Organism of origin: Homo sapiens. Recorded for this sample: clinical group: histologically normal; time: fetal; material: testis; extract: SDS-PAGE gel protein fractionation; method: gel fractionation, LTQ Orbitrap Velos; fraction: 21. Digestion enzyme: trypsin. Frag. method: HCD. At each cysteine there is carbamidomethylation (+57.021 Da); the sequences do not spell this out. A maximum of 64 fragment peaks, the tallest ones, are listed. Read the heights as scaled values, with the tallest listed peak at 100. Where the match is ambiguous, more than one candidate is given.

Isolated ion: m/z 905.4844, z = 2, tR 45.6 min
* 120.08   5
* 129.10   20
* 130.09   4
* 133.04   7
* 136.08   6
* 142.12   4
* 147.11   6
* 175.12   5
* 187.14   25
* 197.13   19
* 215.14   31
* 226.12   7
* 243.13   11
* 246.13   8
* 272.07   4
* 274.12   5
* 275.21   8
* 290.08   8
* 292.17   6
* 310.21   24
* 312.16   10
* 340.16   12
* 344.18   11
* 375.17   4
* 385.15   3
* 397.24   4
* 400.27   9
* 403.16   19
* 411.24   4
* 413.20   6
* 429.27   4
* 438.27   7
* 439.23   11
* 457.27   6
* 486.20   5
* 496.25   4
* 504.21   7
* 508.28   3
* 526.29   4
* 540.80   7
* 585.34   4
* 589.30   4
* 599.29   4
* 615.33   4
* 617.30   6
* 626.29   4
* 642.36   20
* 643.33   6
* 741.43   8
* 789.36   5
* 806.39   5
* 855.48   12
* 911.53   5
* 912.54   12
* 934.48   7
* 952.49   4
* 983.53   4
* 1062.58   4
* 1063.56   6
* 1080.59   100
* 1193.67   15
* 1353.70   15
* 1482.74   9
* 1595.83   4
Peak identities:
mz,ion
147.11,y1
275.21,y2
438.27,y3
585.34,y4
642.36,y5
741.43,y6
855.48,y7
983.53,y8
1080.59,y9
540.80,y9(2+)
1193.67,y10
1353.70,y11
1482.74,y12
1595.83,y13
215.14,b2
457.27,b4
617.30,b5
129.10,y1-H2O
130.09,y1-NH3
1063.56,y9-NH3
197.13,b2-H2O
310.21,b3-H2O
599.29,b5-H2O
187.14,a2
429.27,a4
589.30,a5
226.12,internal PQ
243.13,internal LE
246.13,internal CL-CO
272.07,internal EC-H2O
274.12,internal CL
290.08,internal EC
292.17,internal YK
340.16,internal PQN
344.18,internal TLE
385.15,internal LEC-H2O
403.16,internal LEC
439.23,internal PQNV
496.25,internal PQNVG
504.21,internal TLEC
120.08,imm. F
133.04,imm. C(cam)
136.08,imm. Y
Shortlist:
1. ITLECLPQNVGFYKK (0.99)
Share of listed intensity explained: 82%
From protein: Glucosamine 6-phosphate N-acetyltransferase (GNPNAT1, Q96EK6)
Protein's organism: Homo sapiens
Neutral mass: 1808.954 Da